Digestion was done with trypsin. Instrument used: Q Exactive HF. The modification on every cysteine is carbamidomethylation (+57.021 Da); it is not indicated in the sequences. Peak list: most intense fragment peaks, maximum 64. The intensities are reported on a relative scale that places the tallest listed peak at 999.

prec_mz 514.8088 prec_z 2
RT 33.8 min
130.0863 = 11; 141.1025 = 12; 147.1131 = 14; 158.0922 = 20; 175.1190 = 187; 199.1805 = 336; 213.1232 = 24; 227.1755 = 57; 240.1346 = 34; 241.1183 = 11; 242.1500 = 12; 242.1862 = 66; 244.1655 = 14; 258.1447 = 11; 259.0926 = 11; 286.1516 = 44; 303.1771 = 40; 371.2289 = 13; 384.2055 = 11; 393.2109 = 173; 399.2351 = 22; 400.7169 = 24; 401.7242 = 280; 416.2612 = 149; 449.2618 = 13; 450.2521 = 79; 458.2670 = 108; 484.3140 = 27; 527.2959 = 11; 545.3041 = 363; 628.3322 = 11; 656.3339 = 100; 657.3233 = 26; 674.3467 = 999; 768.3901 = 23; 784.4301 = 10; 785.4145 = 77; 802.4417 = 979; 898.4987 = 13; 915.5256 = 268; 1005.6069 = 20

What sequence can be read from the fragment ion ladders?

Precursor record: m/z 514.8088 | charge 2+ | neutral mass 1027.603 Da.

y series, reading in from the C-terminus, initial value water plus a proton (19.018):
y1 175.1190: +156.1012 = R
y2 303.1771: +128.0581 = Q
y3 416.2612: +113.0841 = L/I
y4 545.3041: +129.0429 = E
y5 674.3467: +129.0426 = E
y6 802.4417: +128.0950 = K
y7 915.5256: +113.0839 = L/I
Gap between the last y ion and the whole peptide (MH+): 113.08 = L/I

b series (read from the N-terminus; start 1.007, a proton):
b2 227.1755: +226.1682 = maybe L/I + L/I
b4 484.3140: +257.1385 = possibly E + K, or R + T (order not shown)

The peptide comes out as ILKEELQR, calculated mass 1027.603 Da. Telling L from I takes more than these masses.

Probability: 99%
Fragment ions: 158.0922 (y1-NH3), 175.1190 (y1), 199.1805 (a2), 227.1755 (b2), 240.1346 (int KE-H2O), 242.1500 (int LQ), 242.1862 (int LK), 258.1447 (int KE), 259.0926 (int EE), 286.1516 (y2-NH3), 303.1771 (y2), 371.2289 (int LKE), 393.2109 (y6-NH3++), 399.2351 (y3-NH3), 401.7242 (y6++), 416.2612 (y3), 449.2618 (y7-H2O++), 458.2670 (y7++), 484.3140 (b4), 527.2959 (y4-H2O), 545.3041 (y4), 656.3339 (y5-H2O), 657.3233 (y5-NH3), 674.3467 (y5), 784.4301 (y6-H2O), 785.4145 (y6-NH3), 802.4417 (y6), 898.4987 (y7-NH3), 915.5256 (y7)